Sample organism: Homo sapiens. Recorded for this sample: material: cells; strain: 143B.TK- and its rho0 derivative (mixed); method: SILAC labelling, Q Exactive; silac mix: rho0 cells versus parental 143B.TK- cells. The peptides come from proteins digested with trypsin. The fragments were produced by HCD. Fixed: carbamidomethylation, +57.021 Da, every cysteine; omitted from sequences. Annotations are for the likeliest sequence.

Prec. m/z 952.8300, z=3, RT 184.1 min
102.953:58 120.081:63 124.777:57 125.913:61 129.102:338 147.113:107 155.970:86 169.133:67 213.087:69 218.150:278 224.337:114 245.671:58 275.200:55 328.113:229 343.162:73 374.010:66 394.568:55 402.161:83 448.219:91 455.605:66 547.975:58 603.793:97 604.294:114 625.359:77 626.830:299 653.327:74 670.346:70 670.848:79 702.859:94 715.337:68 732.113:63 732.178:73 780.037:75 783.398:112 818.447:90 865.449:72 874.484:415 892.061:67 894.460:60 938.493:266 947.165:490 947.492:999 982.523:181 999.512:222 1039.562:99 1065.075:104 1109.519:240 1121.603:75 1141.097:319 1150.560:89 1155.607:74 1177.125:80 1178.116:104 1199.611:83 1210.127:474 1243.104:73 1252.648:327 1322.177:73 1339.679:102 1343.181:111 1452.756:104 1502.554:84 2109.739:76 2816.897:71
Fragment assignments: 947.492 p-NH3^3 isotope, 947.165 p-NH3^3, 874.484 y17^2, 129.102 y1-H2O, 1252.648 y12, 1141.097 y22^2, 626.830 y12^2, 218.150 y2, 1109.519 b9, 982.523 y19^2, 604.294 b10^2 isotope, 1343.181 y25^2, 147.113 y1, 1452.756 y14, 1339.679 y13, 603.793 b10^2, 702.859 b12^2, 448.219 b3, 670.848 y13^2 isotope, 653.327 b11^2, 1155.607 y11, 670.346 y13^2, 120.081 immonium F
Assignment: [Carbamyl]-KFEQGFITDPVVLSPSHTVGDVLEAK (95%)
Modifications: carbamylation on the N-terminus
Elemental formula: C129H202N32O41
Monoisotopic mass: 2855.4705 Da
Precursor mass error: -0.8 ppm
Explained intensity: 56%
Cleavages seen: 13 of 25
From protein: Inosine-5'-monophosphate dehydrogenase 1 (IMPDH1, P20839)
Position in protein: 109-134
Taxon: Homo sapiens
Observed mass: 2855.468 Da
Stretches of unproven order: F2-E3, G5-I7, T8-D9, S16-E24